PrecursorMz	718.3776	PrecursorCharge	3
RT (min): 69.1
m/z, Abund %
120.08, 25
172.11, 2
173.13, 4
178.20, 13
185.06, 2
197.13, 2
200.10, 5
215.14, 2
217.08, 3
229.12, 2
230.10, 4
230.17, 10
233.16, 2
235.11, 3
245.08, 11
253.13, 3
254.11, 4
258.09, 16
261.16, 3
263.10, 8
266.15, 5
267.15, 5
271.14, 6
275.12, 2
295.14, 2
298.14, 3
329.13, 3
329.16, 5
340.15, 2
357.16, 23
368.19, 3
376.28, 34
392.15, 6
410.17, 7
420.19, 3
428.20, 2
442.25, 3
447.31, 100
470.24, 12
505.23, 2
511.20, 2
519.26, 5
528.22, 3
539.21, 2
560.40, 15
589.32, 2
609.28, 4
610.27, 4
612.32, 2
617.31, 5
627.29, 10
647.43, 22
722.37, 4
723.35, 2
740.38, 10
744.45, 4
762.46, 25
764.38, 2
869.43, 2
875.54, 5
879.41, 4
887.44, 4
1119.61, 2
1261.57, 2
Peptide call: QAAPC(+57.02)VLFFDELDSIAK(+229.16)
Certainty: firm
Calculated monoisotopic mass: 2152.1077 Da | Mass error: +1.5 ppm | Share of listed intensity explained: 88% | Bonds covered: 14 of 16 | Organism: Mus musculus | Stretches of unproven order: Q1-A2, D10-E11
Peaks accounted for: 120.08 -> imm F, 172.11 -> a2, 200.10 -> b2, 217.08 -> internal DE-CO, 229.12 -> internal LD, 230.10 -> internal PC(+57.02)-CO, 230.17 -> intact tag, 233.16 -> internal LF-CO, 235.11 -> internal FD-CO, 245.08 -> internal DE, 253.13 -> b3-H2O, 254.11 -> b3-NH3, 258.09 -> internal PC(+57.02), 261.16 -> internal LF, 263.10 -> internal FD, 267.15 -> internal FF-CO, 271.14 -> b3, 295.14 -> internal FF, 329.13 -> internal APC(+57.02), 357.16 -> internal PC(+57.02)V, 368.19 -> b4, 376.28 -> y1, 392.15 -> internal FDE, 410.17 -> internal FFD, 428.20 -> internal APC(+57.02)V, 447.31 -> y2, 470.24 -> internal PC(+57.02)VL, 505.23 -> internal FDEL, 511.20 -> b5-NH3, 528.22 -> b5, 539.21 -> internal FFDE, 560.40 -> y3, 609.28 -> b6-H2O, 610.27 -> b6-NH3, 617.31 -> internal PC(+57.02)VLF, 627.29 -> b6, 647.43 -> y4, 722.37 -> b7-H2O, 723.35 -> b7-NH3, 740.38 -> b7, 744.45 -> y5-H2O, 762.46 -> y5, 764.38 -> internal PC(+57.02)VLFF, 869.43 -> b8-H2O, 875.54 -> y6, 887.44 -> b8, 1119.61 -> y8

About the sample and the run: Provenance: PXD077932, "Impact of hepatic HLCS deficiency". The sample was sourced from Mus musculus. Recorded for this sample: run type: fraction series; material: liver; genotype: Hlcs floxed; time: 24 h fasted; tmt mix: eGFP-injected control and iCre-injected Hlcs liver knockout; fraction: 1. The peptides come from proteins digested with trypsin. These are HCD spectra acquired on Orbitrap Fusion Lumos.